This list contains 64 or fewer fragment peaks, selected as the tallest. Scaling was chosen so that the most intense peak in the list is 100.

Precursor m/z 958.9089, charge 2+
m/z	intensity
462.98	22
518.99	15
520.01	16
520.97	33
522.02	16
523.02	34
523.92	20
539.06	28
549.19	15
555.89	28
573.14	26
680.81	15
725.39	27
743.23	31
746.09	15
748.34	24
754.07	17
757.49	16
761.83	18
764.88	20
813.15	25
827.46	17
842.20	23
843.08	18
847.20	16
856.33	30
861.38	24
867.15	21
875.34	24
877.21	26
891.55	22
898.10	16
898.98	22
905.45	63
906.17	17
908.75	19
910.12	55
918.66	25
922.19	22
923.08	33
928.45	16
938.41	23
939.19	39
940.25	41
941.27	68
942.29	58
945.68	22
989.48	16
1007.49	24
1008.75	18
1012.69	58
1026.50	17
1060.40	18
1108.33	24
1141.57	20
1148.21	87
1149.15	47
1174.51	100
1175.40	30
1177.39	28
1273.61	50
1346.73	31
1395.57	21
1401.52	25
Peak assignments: 549.19 y5 | 875.34 y7 +YY | 989.48 y8 +N | 1060.40 y9 +A | 1174.51 y10 +N | 1273.61 y11 +V | 1401.52 y13 +GA | 573.14 b6 | 743.23 b8 +AV | 928.45 b10 +NA | 1175.40 y10 isotope
Candidate: SPSDEGAVNANYYDAESK
Confidence: 0.98
Precursor error: -2.1 ppm | Matched intensity: 19% | Backbone bonds with an ion: 8 of 17 | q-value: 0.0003

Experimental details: Cleavage enzyme: trypsin. Precursors were fragmented using CID. Fragment masses are of low resolution, good to about 0.5 m/z.